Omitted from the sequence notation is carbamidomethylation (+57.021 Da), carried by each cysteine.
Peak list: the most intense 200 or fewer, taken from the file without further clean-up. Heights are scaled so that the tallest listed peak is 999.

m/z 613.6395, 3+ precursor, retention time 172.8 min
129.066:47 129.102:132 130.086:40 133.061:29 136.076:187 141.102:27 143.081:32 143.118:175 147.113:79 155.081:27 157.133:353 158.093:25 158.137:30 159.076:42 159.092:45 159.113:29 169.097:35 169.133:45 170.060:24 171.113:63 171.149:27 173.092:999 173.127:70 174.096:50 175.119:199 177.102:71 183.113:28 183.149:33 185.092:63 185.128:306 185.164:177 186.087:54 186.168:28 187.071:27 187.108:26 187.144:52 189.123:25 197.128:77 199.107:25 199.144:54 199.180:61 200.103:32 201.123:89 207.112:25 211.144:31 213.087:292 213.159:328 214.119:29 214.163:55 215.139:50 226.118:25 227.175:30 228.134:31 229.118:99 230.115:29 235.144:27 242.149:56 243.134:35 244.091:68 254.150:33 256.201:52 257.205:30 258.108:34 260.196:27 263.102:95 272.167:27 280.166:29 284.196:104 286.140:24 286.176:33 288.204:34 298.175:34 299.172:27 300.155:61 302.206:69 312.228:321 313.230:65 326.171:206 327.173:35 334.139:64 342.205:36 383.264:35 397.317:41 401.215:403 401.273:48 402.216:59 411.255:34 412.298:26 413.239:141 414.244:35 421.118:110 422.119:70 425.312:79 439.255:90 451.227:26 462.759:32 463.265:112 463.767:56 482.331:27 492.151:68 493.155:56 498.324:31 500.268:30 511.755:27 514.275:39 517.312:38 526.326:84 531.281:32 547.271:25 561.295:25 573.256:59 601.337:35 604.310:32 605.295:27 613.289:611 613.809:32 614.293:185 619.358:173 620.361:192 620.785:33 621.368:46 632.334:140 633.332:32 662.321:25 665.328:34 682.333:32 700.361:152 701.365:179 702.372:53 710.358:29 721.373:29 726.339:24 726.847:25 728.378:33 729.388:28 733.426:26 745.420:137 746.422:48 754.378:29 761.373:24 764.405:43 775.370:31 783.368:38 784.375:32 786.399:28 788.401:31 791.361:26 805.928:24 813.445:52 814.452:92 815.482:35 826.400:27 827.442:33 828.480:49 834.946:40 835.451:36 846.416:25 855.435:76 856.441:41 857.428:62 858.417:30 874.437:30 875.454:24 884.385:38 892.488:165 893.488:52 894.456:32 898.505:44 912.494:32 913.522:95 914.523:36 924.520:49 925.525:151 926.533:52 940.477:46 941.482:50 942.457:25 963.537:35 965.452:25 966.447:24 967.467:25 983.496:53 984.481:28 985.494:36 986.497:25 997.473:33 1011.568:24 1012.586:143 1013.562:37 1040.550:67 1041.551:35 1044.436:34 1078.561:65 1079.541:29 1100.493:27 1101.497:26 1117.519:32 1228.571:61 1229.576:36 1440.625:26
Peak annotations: 173.092: y2 | 157.133: a2 | 185.128: b2 | 326.171: internal PDL | 413.239: b4 | 284.196: b3 | 439.255: internal PDLL | 526.326: b5 | 857.428: b8 | 1228.571: b11 | 256.201: a3 | 174.096: y2 iso1 | 1229.576: b11 iso1 | 985.494: b9 | 342.205: internal IVE | 414.244: b4 iso1 | 327.173: internal PDL iso1 | 728.378: b7 | 286.176: y3 | 158.137: a2 iso1 | 729.388: b7 iso1 | 155.081: y2-H2O | 986.497: b9 iso1 | 965.452: y9-NH3 | 967.467: b9-H2O | 966.447: y9-NH3 iso1
Sequence: AIVELSDEQDQPDLLPG (confidence 99%)
Calculated monoisotopic mass: 1837.8945 Da
Error: +1.2 ppm
Explained intensity: 21%
Backbone bonds with an ion: 10 of 16
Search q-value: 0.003
Observed mass: 1837.897 Da

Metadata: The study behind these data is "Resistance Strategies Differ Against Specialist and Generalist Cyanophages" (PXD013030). Sample conditions: organism: Synechococcus; treatment: cyanophage infection. The digestion used trypsin. Fragmentation by HCD; spectra measured on Q Exactive.